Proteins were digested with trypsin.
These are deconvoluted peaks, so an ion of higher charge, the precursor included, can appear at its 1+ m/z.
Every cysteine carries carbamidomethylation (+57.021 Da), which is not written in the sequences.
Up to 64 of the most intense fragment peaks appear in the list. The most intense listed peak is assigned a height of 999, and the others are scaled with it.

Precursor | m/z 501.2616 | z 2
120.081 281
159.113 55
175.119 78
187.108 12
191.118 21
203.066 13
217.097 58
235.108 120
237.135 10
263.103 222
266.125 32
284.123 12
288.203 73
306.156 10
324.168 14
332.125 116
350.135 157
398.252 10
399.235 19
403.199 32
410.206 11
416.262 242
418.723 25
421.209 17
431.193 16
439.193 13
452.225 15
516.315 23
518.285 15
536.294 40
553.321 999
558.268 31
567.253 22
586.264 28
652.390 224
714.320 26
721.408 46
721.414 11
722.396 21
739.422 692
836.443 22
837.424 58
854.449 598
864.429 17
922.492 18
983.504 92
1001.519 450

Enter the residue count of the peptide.
Length: 8 residues.

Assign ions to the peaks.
{"y1": 175.119, "y2": 288.203, "y3": 416.262, "y4": 553.321, "y5": 652.390, "y6": 739.422, "y7": 854.449, "b2": 263.103, "b3": 350.135, "b5": 586.264, "b6": 714.320, "y3-H2O": 398.252, "y3-NH3": 399.235, "y4-NH3": 536.294, "y6-H2O": 721.408, "y6-NH3": 722.396, "y7-H2O": 836.443, "y7-NH3": 837.424, "y7-H2O²⁺": 418.723, "b3-H2O": 332.125, "b4-H2O": 431.193, "a2": 235.108, "a5": 558.268, "p": 1001.519, "SV-CO internal": 159.113, "SV internal": 187.108, "DS internal": 203.066, "VH internal": 237.135, "HQ internal": 266.125, "SVH-H2O internal": 306.156, "SVH internal": 324.168, "DSVH internal": 439.193, "SVHQ internal": 452.225, "imm. F": 120.081}

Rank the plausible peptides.
FDSVHQIR (prob. 99%)

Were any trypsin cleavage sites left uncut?
Zero.

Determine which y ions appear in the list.
y1, y2, y3, y4, y5, y6 and y7.

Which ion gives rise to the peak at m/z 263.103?
Ion b2 is the peak at m/z 263.103: the first 2 residues (FD), charge 1+.